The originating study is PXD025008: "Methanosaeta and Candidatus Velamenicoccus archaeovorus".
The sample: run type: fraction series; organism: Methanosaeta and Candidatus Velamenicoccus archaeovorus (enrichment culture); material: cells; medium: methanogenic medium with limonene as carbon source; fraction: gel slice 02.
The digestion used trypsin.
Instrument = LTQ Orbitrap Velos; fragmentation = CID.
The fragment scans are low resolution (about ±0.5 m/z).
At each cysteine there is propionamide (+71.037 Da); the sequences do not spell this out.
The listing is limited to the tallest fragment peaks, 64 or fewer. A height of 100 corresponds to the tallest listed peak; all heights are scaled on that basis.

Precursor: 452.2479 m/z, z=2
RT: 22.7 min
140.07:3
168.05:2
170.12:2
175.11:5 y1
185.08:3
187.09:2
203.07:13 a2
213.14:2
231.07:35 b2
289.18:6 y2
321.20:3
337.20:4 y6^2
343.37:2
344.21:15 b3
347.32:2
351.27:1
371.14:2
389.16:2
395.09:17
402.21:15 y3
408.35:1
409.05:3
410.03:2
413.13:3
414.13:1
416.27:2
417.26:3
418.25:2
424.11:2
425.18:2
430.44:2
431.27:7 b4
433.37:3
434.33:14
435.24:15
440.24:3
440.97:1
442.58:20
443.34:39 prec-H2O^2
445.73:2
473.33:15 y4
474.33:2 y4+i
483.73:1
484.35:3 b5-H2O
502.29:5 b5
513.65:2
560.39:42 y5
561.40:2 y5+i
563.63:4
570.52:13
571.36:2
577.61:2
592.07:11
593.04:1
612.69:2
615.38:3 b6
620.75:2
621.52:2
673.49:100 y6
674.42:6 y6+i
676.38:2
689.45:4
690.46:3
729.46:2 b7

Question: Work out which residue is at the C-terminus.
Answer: R (arginine).

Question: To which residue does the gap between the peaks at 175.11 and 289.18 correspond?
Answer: The gap is 114.07, which matches asparagine (N), residue mass 114.04.

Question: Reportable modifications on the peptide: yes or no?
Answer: Negative.

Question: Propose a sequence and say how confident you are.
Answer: TELSAINR, confident, 99%

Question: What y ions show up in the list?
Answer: y1, y2, y3, y4, y5 and y6.

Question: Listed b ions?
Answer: b2, b3, b4, b5, b6 and b7.

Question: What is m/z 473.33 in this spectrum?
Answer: Assignment for m/z 473.33: y4, i.e. the last 4 residues (AINR), charge 1+.

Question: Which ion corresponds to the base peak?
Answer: That's y6 at m/z 673.49, in other words the last 6 residues (LSAINR), charge 1+.